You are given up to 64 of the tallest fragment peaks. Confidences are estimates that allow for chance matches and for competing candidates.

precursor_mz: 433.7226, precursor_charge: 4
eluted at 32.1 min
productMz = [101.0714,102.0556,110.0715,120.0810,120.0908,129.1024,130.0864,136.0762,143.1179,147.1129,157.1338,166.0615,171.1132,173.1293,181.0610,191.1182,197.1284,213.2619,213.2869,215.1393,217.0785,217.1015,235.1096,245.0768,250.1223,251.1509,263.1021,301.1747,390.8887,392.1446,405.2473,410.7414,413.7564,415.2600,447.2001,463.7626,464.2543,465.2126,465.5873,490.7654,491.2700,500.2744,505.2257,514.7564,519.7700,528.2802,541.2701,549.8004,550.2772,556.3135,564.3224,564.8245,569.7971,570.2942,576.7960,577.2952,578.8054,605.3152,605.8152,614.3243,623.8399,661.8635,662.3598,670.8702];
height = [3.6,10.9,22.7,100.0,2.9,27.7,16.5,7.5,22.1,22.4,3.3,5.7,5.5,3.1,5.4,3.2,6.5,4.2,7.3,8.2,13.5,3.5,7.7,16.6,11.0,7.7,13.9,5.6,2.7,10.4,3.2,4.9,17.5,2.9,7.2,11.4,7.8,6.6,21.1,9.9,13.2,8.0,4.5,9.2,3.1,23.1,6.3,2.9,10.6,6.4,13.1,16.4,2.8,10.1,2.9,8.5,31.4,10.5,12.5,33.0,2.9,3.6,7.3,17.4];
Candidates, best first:
1. FDELATENHCRRIK (prob. 99%)
PTMs: none | Calculated monoisotopic mass: 1730.8522 Da | Backbone bonds with an ion: 7 of 13 | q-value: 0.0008 | Taxon: Mus musculus | Measured neutral mass: 1730.861 Da
Peak assignments: 102.0556 imm. E | 110.0715 imm. H | 120.0810 imm. F | 129.1024 y(1)-H2O | 130.0864 y(1)-NH3 | 147.1129 y(1) | 235.1096 a(2) | 245.0768 internal-DE | 263.1021 b(2) | 392.1446 b(3) | 463.7626 y(7)++ | 505.2257 b(4) | 519.7700 y(8)-NH3++ | 528.2802 y(8)++ | 569.7971 y(9)-H2O++ | 570.2942 y(9)-NH3++ | 578.8054 y(9)++ | 605.3152 y(10)-H2O++ | 605.8152 y(10)-NH3++ | 614.3243 y(10)++ | 661.8635 y(11)-H2O++ | 662.3598 y(11)-NH3++ | 670.8702 y(11)++

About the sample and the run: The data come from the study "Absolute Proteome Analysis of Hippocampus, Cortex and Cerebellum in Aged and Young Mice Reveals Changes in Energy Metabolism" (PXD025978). The sample is from Mus musculus. Experimental condition: strain: C57BL/10J; extract: SDS lysate, MED FASP LysC and trypsin digest. The sample was digested using trypsin. Spectra were acquired by HCD fragmentation; the instrument was Q Exactive HF.